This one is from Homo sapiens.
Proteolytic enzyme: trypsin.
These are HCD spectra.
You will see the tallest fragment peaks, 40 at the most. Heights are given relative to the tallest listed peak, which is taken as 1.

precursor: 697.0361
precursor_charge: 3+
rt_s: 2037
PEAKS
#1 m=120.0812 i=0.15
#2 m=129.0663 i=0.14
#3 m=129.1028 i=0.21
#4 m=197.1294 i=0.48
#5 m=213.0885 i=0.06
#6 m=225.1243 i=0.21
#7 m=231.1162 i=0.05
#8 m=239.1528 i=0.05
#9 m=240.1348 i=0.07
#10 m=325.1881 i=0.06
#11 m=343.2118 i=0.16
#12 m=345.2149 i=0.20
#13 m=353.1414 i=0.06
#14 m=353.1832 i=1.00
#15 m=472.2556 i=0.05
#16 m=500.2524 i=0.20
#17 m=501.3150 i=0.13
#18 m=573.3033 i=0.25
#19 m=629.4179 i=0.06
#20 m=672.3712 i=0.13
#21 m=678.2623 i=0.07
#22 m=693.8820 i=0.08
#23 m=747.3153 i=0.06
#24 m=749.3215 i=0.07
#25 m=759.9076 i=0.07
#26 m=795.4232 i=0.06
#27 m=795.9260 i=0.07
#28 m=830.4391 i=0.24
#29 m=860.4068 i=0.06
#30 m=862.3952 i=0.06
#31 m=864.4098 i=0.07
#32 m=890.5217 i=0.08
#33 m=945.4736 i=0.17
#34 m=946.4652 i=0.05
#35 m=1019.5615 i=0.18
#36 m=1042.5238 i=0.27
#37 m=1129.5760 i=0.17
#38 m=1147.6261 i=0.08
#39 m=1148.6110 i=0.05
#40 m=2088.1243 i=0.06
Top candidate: [Gln->pyro-Glu]-QIQFADQKQEFNKRPTK [0.99]
Elemental formula: C93H145N27O28
Precursor mass error: +5.4 ppm
Share of listed intensity explained: 58%
From protein: Adenosylhomocysteinase 3 (AHCYL2, Q96HN2)
Protein positions: 122-138
Organism: Homo sapiens
Precursor neutral mass: 2088.086 Da
Residues the ladder does not order: Q1-I2, D6-K8, F11-N12, P15-K17
Interpreted peaks: 120.0812: F immonium, 129.1028: y(1)-H2O, 197.1294: a(2), 225.1243: b(2), 325.1881: a(3), 345.2149: y(3), 353.1832: b(3), 472.2556: a(4), 500.2524: b(4), 501.3150: y(4), 629.4179: y(5), 693.8820: y(11)-NH3^2, 759.9076: y(12)^2, 795.4232: y(13)^2, 795.9260: y(13)^2 13C, 890.5217: y(7), 1019.5615: y(8), 1147.6261: y(9)